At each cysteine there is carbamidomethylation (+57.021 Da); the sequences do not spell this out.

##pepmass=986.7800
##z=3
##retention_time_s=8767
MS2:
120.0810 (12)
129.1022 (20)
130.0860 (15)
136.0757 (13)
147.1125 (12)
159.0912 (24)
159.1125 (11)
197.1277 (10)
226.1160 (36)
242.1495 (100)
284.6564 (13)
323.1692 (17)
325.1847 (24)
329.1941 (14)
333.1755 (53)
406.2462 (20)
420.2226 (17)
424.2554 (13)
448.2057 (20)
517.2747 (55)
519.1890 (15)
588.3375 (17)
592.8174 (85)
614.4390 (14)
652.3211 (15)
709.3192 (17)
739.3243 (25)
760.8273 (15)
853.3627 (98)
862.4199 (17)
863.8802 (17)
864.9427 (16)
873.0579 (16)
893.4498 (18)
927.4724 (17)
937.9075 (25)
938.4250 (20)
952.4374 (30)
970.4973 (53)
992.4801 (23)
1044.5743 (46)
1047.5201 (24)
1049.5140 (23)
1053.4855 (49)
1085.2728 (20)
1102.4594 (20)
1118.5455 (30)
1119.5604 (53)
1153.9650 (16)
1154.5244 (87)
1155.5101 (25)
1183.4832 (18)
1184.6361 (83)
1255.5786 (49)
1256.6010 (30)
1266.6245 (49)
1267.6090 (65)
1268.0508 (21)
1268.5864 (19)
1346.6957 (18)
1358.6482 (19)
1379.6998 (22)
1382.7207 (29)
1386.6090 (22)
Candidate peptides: {"(-17.03)-QFCPPPPQIPNAQNMTTTVNYQDGEK": "strong, 90%"}
Modified residues: cyclisation to pyroglutamate on the N-terminus
Theoretical neutral mass: 2957.3324 Da
Mass error: -4.8 ppm
Cleavages seen: 10 of 25
Taxon: Homo sapiens
Precursor neutral mass: 2957.318 Da
Residues the ladder does not order: Q1-N14, Y21-Q22, G24-E25
Identified fragments: 120.08 -> imm(F); 129.10 -> y1-H2O; 130.09 -> y1-NH3; 136.08 -> imm(Y); 147.11 -> y1; 323.17 -> int(PPQ); 325.18 -> int(IPN); 333.18 -> y3; 420.22 -> int(PPPQ); 448.21 -> y4; 517.27 -> int(PPPPQ); 739.32 -> y6; 853.36 -> y7; 952.44 -> y8; 1053.49 -> y9; 1154.52 -> y10; 1255.58 -> y11; 1386.61 -> y12

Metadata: The sample was prepared from Homo sapiens. Experimental condition: material: conditioned medium (secretome); treatment: hypoxia (1% oxygen); time: 24 h; medium: serum-free DMEM; method: SILAC (heavy R10/K8 and light R0/K0, mixed 1:1); silac mix: bone tropic light, parental heavy. The technique used to fragment the peptides was HCD.